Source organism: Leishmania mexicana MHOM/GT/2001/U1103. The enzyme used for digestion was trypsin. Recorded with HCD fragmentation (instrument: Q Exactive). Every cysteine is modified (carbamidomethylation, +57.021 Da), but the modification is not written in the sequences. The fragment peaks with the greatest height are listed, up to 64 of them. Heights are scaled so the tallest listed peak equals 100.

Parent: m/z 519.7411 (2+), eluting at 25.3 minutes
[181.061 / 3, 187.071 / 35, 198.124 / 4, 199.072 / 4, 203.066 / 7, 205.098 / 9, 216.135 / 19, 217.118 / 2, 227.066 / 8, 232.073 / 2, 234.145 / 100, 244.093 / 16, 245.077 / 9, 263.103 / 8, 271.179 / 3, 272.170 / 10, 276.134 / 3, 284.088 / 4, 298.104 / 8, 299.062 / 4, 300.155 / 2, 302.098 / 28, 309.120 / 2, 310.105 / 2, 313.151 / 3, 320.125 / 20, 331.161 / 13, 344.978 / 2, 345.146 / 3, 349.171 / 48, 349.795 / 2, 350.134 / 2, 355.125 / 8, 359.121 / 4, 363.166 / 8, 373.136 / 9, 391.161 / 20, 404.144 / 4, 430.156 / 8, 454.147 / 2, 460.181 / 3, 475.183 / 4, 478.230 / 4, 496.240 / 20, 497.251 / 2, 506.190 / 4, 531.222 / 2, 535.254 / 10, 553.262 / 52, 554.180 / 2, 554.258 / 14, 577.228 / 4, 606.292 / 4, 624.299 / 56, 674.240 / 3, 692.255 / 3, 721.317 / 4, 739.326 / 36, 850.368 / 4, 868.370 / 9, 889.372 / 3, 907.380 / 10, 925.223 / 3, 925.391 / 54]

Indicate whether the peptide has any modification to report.
The answer is no.

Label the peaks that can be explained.
234.145: y2 +SK, 349.171: y3 +D, 496.240: y4 +F, 553.262: y5 +G, 624.299: y6 +A, 739.326: y7 +D, 868.370: y8 +E, 925.391: y9 +G, 300.155: b3 +LGE, 216.135: y2-H2O, 217.118: y2-NH3, 331.161: y3-H2O, 478.230: y4-H2O, 535.254: y5-H2O, 606.292: y6-H2O, 721.317: y7-H2O, 907.380: y9-H2O, 187.071: internal GE, 203.066: internal DS, 205.098: internal GF, 227.066: internal ED-H2O, 244.093: internal DAG, 245.077: internal ED, 263.103: internal FD, 276.134: internal AGF, 284.088: internal GED-H2O, 302.098: internal GED, 320.125: internal GFD, 350.134: internal FDS, 373.136: internal GEDA, 391.161: internal DAGF

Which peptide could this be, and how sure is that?
LGEDAGFDSK - 0.99

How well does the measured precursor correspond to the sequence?
Since the calculated m/z is 519.7406, the error works out to +1.1 ppm.